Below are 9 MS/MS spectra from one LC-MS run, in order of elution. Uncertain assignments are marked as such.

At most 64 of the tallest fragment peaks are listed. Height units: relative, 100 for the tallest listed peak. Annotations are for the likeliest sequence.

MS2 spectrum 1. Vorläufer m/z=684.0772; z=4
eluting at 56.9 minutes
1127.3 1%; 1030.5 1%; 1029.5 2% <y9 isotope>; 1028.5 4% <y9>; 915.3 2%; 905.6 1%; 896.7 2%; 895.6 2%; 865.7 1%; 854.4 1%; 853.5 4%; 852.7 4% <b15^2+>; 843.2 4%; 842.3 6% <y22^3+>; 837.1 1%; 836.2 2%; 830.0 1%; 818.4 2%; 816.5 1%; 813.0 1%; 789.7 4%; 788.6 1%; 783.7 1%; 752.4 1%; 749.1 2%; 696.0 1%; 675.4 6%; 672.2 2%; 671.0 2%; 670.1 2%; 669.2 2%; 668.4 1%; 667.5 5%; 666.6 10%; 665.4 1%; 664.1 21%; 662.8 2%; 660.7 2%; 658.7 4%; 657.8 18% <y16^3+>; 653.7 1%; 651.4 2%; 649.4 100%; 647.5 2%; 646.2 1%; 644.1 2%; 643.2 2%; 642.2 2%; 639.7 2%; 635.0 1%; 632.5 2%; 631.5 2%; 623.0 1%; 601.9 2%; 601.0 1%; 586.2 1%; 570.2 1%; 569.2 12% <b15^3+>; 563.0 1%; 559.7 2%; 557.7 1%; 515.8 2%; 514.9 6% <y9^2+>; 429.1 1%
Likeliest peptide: AHASPADLC[+57.0215]HYHSQEPDGLIC[+57.0215]LLK as its M+1 isotope 85%
Chemical formula: C118H182N34O37S2

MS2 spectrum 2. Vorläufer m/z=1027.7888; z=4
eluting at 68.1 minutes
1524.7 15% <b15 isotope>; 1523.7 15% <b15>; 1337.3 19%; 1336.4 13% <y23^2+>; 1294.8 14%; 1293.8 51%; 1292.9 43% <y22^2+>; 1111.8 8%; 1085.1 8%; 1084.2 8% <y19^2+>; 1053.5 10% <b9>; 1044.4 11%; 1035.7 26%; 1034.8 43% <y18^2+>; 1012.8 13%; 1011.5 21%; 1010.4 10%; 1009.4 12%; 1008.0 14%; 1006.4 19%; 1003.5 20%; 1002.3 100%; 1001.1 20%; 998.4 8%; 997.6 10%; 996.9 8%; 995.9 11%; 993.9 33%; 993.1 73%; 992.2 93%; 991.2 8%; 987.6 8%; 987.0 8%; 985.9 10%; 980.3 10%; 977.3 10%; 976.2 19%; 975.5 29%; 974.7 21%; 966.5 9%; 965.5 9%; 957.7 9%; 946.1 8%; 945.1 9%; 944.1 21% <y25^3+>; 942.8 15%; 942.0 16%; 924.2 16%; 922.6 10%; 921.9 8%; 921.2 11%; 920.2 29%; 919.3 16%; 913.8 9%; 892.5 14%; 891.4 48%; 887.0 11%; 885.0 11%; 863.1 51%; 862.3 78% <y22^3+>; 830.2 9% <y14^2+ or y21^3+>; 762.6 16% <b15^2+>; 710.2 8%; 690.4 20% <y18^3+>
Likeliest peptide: VLALYNQHNPGASASPC[+57.0215]C[+57.0215]VPQALEPLPIVYYVGRKPK as its M+1 isotope 85%
Chemical formula: C186H292N50O51S2

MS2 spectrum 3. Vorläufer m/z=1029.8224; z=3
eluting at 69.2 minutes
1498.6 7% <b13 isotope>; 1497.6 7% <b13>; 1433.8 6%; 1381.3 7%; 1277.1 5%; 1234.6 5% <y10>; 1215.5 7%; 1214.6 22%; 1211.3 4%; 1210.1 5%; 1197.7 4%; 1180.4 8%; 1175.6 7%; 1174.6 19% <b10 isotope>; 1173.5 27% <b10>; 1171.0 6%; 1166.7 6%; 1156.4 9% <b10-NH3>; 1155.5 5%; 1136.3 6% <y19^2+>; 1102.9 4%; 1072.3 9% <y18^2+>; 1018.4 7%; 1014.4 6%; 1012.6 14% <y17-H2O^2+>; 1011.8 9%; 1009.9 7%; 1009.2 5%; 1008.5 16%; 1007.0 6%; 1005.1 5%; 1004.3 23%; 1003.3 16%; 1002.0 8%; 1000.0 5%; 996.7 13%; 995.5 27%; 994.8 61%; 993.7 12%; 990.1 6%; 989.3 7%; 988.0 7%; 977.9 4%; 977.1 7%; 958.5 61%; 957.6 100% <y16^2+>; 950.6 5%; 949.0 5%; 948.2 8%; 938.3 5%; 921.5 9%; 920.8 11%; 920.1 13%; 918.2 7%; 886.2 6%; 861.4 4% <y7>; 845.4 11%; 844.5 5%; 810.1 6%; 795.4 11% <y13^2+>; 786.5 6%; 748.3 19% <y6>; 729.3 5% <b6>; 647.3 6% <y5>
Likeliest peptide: NLVSWESQTQPQVQVQDEEITEDDLR as its M+1 isotope 70%; alternatively NLVSWESQTQPQVQVQ[+0.9840]DEEITEDDLR 5%

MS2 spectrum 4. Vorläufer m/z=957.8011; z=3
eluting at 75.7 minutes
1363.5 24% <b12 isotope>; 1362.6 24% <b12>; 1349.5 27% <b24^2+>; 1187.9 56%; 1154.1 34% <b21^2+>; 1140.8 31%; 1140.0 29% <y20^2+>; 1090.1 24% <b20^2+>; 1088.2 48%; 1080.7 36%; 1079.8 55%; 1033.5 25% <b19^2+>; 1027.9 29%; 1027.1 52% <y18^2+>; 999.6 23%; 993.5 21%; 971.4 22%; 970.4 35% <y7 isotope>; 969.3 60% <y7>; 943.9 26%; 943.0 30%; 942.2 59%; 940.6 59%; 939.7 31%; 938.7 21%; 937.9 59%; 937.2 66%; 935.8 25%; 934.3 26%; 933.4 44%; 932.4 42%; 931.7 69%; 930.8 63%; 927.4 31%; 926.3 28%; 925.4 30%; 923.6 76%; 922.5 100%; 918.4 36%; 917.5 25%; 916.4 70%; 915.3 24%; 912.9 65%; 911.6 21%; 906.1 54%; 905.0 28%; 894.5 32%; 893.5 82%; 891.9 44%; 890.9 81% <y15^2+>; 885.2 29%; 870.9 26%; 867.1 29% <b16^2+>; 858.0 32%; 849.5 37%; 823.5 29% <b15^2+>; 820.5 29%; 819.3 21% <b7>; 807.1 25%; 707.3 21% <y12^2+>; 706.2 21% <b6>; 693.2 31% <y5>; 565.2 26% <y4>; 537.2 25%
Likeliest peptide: [+57.0215]-DSSVFILGNTDRPDASAVYLQDFQR 55%; alternatively D[+57.0215]SSVFILGNTDRPDASAVYLQDFQR 5%
The peaks do not settle the modification site.

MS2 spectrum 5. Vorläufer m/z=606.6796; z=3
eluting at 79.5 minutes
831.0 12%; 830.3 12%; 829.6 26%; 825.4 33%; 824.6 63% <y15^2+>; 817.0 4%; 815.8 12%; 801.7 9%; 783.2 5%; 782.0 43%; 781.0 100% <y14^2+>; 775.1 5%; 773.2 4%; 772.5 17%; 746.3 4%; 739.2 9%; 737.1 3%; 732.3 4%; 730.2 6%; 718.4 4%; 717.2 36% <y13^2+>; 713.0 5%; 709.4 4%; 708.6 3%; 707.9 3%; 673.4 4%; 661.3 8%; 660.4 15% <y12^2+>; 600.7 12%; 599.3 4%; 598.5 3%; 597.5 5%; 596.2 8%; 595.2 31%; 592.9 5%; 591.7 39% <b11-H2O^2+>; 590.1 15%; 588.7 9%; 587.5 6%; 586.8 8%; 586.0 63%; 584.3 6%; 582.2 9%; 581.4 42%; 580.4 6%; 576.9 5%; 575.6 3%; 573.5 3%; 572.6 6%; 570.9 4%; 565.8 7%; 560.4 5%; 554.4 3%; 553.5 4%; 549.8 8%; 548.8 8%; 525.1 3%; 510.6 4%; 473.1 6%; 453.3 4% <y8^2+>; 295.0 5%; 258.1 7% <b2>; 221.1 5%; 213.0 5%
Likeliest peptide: [+57.0215]-LSQLTSLLSSIEDKVK 35%

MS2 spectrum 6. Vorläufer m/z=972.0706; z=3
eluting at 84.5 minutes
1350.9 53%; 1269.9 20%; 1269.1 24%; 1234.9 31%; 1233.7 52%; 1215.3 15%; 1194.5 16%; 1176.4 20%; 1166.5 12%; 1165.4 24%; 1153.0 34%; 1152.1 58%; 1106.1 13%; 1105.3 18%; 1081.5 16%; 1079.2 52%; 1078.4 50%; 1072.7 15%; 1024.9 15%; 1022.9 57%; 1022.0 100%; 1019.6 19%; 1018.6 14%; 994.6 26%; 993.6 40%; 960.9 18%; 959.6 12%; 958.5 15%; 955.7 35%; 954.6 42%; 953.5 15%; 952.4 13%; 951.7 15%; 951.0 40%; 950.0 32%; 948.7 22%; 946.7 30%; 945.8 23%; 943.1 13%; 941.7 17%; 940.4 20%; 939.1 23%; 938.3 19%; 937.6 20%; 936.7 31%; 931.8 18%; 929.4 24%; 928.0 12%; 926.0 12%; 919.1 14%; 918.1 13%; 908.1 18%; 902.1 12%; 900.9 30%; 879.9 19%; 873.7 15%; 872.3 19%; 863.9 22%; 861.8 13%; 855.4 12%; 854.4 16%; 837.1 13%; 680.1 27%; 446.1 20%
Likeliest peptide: no peptide assigned

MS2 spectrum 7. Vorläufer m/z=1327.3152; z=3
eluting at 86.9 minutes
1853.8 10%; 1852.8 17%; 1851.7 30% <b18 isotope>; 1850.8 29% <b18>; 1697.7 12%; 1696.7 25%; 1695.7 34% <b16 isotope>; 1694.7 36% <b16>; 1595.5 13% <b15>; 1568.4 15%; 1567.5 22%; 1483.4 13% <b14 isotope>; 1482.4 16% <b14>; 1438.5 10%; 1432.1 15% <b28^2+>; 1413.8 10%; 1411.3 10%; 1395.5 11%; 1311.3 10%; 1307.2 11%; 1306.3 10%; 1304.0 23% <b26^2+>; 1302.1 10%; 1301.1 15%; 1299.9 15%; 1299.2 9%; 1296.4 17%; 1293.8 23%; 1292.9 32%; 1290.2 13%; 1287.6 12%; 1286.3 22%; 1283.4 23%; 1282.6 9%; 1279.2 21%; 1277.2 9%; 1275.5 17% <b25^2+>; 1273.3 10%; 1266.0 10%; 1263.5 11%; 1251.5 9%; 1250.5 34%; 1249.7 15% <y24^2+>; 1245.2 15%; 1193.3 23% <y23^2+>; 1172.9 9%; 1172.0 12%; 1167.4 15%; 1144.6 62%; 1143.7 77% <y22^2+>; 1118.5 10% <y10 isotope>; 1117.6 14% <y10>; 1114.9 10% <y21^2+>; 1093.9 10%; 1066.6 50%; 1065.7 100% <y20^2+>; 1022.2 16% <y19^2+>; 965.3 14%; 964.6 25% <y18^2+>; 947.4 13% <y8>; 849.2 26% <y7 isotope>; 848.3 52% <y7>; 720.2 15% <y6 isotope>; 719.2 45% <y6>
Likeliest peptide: [+57.0215]-ALC[+57.0215]GFTEAAAQAAYLVGVSDPNSQAGQQGLVEPTQFAR 40%

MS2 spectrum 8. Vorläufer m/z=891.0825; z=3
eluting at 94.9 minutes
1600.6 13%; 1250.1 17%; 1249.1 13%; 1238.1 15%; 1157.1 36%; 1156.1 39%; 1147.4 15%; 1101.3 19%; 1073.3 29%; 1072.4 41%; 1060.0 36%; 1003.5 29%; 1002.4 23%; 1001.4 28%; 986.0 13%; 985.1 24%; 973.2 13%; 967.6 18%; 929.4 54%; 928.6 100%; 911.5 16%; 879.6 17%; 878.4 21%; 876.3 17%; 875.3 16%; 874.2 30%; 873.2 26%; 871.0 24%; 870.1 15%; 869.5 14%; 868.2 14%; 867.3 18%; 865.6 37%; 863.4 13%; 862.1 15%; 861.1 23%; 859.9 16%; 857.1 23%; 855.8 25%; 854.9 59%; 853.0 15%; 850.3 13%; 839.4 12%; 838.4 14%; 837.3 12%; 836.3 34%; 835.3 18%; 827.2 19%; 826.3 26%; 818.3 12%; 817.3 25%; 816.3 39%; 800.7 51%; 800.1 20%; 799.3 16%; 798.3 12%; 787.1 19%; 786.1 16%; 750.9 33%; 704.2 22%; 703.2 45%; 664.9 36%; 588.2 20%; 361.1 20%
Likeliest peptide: no peptide assigned

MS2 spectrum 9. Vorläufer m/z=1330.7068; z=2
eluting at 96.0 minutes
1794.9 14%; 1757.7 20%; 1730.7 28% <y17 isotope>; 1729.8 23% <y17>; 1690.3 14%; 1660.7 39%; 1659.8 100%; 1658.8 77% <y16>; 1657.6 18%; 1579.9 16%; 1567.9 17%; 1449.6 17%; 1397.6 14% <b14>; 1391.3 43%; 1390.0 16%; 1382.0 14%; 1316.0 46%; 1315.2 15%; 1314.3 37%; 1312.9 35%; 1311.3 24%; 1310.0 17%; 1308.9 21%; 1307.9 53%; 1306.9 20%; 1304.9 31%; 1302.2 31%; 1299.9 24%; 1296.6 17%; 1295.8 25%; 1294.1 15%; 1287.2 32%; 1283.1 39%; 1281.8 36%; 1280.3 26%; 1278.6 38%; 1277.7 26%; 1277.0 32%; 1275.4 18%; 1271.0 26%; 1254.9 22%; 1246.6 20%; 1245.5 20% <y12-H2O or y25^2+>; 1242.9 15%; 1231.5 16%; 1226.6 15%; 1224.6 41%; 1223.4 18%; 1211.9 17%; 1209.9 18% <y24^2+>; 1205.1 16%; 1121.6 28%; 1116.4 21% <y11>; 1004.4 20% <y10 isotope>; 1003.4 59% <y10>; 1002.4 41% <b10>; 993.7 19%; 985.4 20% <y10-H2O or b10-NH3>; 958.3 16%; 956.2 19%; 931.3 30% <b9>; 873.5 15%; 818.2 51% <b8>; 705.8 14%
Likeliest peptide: [+57.0215]-LAYVAAGDLAPINAFIGGLAAQEVMK 40%

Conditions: The digestion used trypsin. The technique used to fragment the peptides was CID. Fragment tolerance: 0.5 m/z.